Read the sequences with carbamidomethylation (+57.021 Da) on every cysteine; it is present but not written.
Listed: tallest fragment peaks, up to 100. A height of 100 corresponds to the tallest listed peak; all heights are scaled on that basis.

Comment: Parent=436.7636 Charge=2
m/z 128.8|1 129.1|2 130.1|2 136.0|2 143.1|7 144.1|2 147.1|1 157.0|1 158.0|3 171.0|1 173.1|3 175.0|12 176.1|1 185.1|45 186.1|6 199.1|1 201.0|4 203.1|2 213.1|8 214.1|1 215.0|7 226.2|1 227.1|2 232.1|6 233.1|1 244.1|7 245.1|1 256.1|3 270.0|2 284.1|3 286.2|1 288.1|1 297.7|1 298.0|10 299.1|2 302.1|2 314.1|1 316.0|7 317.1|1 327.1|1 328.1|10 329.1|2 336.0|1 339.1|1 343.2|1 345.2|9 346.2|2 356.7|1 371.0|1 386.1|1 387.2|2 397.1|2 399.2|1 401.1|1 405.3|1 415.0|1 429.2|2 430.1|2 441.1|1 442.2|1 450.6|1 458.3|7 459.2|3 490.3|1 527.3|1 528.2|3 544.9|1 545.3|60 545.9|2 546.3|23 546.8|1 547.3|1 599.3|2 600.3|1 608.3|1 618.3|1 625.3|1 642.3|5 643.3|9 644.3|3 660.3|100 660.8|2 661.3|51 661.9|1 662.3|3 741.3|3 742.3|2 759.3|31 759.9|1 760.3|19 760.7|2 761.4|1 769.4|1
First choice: IVDSLLGR (prob. 99%)
Mods: none
Calculated monoisotopic mass: 871.5127 Da
Error: -0.1 ppm
Explained intensity: 58%
Bonds covered: 7 of 7
Precursor neutral mass: 871.513 Da
Stretches of unproven order: none
Explained peaks: y1 +R = 175.0, y2 +G = 232.1, y3 +L = 345.2, y4 +L = 458.3, y5 +S = 545.3, y6 +D = 660.3, y7 +V = 759.3, b2 +IV = 213.1, b3 +D = 328.1, y1-NH3 = 158.0, y2-NH3 = 215.0, y6-H2O = 642.3, y6-NH3 = 643.3, y7-H2O = 741.3, b4-H2O = 397.1, a2 = 185.1, a4 = 387.2, y6-NH3 isotope = 644.3, y7-H2O isotope = 742.3

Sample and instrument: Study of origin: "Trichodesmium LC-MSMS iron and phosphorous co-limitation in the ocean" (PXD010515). The material is from Trichodesmium erythraeum IMS101. Recorded for this sample: strain: IMS101. Digestion enzyme: trypsin. Data acquired on Orbitrap Fusion. Fragment masses are of low resolution, good to about 0.5 m/z.